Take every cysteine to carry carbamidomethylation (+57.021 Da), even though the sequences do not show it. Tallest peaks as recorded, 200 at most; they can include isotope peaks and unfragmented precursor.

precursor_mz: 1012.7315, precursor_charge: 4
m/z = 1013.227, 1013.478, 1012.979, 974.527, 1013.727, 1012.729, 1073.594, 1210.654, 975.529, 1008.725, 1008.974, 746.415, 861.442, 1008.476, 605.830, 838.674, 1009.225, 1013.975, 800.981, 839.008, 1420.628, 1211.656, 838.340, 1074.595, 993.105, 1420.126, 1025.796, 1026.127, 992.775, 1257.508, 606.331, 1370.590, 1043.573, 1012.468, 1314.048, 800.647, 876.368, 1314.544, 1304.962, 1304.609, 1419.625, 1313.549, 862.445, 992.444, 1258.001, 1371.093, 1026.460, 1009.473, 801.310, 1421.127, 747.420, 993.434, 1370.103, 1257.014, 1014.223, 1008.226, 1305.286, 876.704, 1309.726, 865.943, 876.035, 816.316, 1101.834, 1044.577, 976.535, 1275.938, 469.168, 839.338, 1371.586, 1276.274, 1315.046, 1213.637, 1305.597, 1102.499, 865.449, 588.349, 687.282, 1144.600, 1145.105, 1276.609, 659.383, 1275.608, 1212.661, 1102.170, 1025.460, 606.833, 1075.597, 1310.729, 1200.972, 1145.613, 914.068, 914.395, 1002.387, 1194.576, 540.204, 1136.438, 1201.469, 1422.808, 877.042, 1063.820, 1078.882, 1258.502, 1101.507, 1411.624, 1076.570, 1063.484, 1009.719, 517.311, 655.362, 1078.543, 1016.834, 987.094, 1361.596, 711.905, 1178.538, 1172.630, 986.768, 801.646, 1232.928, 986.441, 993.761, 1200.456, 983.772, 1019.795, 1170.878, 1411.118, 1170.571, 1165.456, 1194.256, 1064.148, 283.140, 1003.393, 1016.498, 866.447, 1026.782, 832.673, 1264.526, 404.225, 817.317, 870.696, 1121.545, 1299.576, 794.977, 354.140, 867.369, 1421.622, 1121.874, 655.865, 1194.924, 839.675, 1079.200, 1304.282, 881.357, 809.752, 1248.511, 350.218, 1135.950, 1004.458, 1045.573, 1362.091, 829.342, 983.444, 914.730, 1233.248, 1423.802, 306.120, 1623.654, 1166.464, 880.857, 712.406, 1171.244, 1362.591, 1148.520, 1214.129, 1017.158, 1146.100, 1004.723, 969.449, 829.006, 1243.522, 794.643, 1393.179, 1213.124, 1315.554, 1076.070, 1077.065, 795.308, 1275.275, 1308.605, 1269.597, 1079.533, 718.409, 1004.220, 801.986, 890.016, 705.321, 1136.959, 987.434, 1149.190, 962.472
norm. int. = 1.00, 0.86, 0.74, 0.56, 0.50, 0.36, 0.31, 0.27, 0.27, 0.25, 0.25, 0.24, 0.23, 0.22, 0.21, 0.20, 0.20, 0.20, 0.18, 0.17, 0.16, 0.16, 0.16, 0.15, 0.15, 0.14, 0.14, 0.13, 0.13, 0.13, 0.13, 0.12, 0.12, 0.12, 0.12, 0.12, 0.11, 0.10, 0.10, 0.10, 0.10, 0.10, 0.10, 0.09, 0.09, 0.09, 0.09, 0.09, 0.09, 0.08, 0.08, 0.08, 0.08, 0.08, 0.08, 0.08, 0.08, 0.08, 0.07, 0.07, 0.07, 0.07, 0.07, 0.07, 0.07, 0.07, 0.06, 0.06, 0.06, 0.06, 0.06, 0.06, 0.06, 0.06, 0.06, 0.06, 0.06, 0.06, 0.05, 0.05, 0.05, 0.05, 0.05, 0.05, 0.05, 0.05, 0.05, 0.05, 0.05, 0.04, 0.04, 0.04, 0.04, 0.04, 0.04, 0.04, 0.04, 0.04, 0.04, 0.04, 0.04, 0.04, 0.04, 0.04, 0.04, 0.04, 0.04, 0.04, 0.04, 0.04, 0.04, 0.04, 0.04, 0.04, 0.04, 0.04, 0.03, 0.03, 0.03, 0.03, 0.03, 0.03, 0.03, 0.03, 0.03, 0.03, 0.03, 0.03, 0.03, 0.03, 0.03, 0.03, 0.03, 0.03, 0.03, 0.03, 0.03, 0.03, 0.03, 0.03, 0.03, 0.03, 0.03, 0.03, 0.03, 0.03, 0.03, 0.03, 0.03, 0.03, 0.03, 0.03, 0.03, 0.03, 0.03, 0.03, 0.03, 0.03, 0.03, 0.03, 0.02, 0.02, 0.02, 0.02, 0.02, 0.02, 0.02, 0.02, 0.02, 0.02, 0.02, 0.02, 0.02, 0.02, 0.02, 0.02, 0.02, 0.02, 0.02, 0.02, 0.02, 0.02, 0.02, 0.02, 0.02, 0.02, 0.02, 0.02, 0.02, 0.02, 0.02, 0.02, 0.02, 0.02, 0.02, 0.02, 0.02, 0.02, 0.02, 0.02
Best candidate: HSEDAFEWYVNNMHHEEDELILVHVLDSAAIQTR
Confidence: firm, 99%
Modifications: none; Monoisotopic mass: 4046.8857 Da; Share of listed intensity explained: 75%; Backbone bonds with an ion: 26 of 33; Source protein: UspA domain-containing protein (NEMVEDRAFT_v1g236573, A7RRQ2); Position in protein: 21-54; Order not shown by the fragments: F6-E7, N11-M13, E16-D18, Q32-R34
Fragment matches: internal LVH (350.218); b3+ (354.140); y3+ (404.225); b4+ (469.168); y4+ (517.311); b5+ (540.204); y5+ (588.349); y11++ (605.830); y11++ 13C (606.331); y11++ 13C2 (606.833); y12++ (655.362); y12++ 13C (655.865); y6+ (659.383); y13++ (711.905); y13++ 13C (712.406); y7+ (746.415); y7+ 13C (747.420); b19+++ (800.647); b19+++ 13C (800.981); b19+++ 13C2 (801.310); b19+++ 13C3 (801.646); b7+ (816.316); b7+ 13C (817.317); b20+++ (838.340); b20+++ 13C (838.674); b20+++ 13C2 (839.008); b20+++ 13C3 (839.338); y8+ (861.442); y8+ 13C (862.445); b21+++ (876.035); b21+++ 13C (876.368); b21+++ 13C2 (876.704); b21+++ 13C3 (877.042); b14++ (880.857); b14++ 13C (881.357); y9+ (974.527); y9+ 13C (975.529); y9+ 13C2 (976.535); b24+++ (992.444); b24+++ 13C (992.775); b24+++ 13C2 (993.105); b24+++ 13C3 (993.434); b8+ (1002.387); b8+ 13C (1003.393); precursor-H2O++++ (1008.226); precursor-NH3++++ (1008.476); precursor-NH3++++ 13C (1008.725); precursor-NH3++++ 13C2 (1008.974); precursor-NH3++++ 13C3 (1009.225); precursor++++ (1012.729); precursor++++ 13C (1012.979); precursor++++ 13C2 (1013.227); precursor++++ 13C3 (1013.478); b25+++ (1025.460); b25+++ 13C (1025.796); b25+++ 13C2 (1026.127); b25+++ 13C3 (1026.460); y10+ (1073.594); y10+ 13C (1074.595); y10+ 13C2 (1075.597); y19++ (1076.070); y19++ 13C (1076.570); y19++ 13C2 (1077.065); b27+++ (1101.507); b27+++ 13C (1101.834); b27+++ 13C2 (1102.170); b27+++ 13C3 (1102.499); b18++ (1135.950); y20++ (1144.600); y20++ 13C (1145.105); y20++ 13C2 (1145.613); b9+ (1165.456); b9+ 13C (1166.464); b19++ (1200.456); y11+ (1210.654); y11+ 13C (1211.656); y11+ 13C2 (1212.661); y21++ (1213.124); b20++ (1257.014); b20++ 13C (1257.508); b20++ 13C2 (1258.001); b20++ 13C3 (1258.502); b10+ (1264.526); y32+++ (1275.275); y32+++ 13C (1275.608); y32+++ 13C2 (1275.938); y32+++ 13C3 (1276.274); y33+++ (1304.282); y33+++ 13C (1304.609); y12+ (1309.726); y12+ 13C (1310.729); b21++ (1313.549); b21++ 13C (1314.048); b21++ 13C2 (1314.544); b21++ 13C3 (1315.046); b22++ (1370.103); b23-NH3++ (1411.118); b23-NH3++ 13C (1411.624); b23++ (1419.625); b23++ 13C (1420.126); b23++ 13C2 (1420.628); b23++ 13C3 (1421.127); y13+ (1422.808); y13+ 13C (1423.802); b13+ (1623.654)

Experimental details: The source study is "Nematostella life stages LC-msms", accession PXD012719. This sample is of Nematostella vectensis origin. Enzymatic digestion was performed using trypsin. Instrument: Q Exactive; fragmentation: HCD.